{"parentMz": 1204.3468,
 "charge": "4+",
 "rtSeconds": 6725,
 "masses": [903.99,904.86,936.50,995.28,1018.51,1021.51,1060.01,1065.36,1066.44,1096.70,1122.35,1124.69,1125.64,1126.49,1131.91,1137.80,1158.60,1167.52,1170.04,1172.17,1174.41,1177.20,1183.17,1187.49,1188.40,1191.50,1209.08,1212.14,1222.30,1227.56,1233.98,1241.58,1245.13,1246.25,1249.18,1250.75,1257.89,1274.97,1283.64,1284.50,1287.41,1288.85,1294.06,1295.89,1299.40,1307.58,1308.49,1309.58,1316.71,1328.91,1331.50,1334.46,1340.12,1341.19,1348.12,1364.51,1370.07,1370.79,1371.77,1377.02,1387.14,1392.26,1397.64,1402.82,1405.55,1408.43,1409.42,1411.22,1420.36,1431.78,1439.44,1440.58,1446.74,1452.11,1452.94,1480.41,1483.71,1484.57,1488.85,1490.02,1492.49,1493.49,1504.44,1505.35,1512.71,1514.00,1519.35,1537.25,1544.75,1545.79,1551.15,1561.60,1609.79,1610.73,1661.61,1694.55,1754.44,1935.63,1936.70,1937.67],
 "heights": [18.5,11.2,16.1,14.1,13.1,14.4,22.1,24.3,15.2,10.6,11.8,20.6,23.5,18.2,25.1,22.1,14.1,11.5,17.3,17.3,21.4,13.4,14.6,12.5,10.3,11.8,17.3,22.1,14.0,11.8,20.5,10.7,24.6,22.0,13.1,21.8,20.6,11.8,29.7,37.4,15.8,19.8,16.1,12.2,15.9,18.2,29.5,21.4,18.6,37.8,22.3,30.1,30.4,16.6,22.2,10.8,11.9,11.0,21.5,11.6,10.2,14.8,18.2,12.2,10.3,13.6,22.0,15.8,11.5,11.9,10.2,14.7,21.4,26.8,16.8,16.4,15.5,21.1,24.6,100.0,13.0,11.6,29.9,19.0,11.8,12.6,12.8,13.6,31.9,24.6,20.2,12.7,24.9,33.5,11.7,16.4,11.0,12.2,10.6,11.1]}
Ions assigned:
y8: 936.50
y21^2+: 1283.64
y11: 1307.58
y22^2+: 1340.12
b25^2+: 1488.85
y25^2+: 1504.44
b27^2+: 1609.79
y28^2+: 1661.61
Best match: YC(cam)GQLQMIQEQISNLEAQITDVRQEIEC(cam)QNQEYSLLLSIK isolated at M+1
Confidence: low
Observed mass: 4813.358 Da (M+1 peak)

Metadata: The proteins had been digested by trypsin. Fragmentation mode: CID. Expect fragment mass errors of up to 0.5 m/z.